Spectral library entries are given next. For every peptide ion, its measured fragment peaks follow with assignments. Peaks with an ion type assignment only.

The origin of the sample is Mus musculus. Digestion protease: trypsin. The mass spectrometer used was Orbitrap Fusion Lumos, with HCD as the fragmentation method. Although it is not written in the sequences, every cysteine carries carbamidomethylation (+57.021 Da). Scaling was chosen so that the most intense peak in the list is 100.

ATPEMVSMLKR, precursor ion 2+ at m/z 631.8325
{145.097, 6.6} a2; {173.092, 7.9} b2; {175.119, 9.4} y1; {242.149, 4.5} a3; {358.144, 9.7} internal PEM; {545.790, 100.0} y9++
{596.312, 5.9} y10++; {622.825, 8.6} precursor-H2O++; {634.373, 21.1} y5; {733.439, 16.4} y6; {864.478, 40.6} y7; {993.522, 16.4} y8
{1090.577, 27.4} y9
Reliability: secure